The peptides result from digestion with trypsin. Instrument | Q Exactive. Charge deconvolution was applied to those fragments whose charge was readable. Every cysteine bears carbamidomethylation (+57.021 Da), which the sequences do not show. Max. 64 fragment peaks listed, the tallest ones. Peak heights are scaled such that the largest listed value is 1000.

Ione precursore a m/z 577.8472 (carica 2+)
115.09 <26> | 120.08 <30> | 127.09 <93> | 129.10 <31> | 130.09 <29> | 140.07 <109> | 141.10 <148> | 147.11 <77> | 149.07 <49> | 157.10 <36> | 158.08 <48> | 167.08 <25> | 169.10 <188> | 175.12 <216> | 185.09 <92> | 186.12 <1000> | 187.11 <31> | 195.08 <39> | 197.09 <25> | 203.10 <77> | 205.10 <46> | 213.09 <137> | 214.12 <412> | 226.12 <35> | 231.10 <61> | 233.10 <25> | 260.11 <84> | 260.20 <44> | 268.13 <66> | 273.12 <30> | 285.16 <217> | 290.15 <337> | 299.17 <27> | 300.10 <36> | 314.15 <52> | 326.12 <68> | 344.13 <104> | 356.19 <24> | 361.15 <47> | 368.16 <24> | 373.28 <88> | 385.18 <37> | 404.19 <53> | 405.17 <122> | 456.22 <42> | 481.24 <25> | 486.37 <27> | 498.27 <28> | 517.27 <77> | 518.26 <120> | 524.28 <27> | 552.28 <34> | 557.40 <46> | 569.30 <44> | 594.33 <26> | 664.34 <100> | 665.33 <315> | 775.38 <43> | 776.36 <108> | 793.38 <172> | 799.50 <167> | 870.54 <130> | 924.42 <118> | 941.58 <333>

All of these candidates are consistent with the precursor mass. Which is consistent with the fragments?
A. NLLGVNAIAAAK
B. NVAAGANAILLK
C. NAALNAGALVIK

Option B, NVAAGANAILLK. Matched b and y ions per candidate: 1 for A, 11 for B and 2 for C.

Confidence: 99%
Explained peaks: 147.11 (y1); 260.20 (y2); 373.28 (y3); 486.37 (y4); 557.40 (y5); 799.50 (y8); 870.54 (y9); 941.58 (y10); 214.12 (b2); 285.16 (b3); 356.19 (b4); 129.10 (y1-H2O); 130.09 (y1-NH3); 197.09 (b2-NH3); 268.13 (b3-NH3); 186.12 (a2); 299.17 (internal NAI); 314.15 (internal AGAN)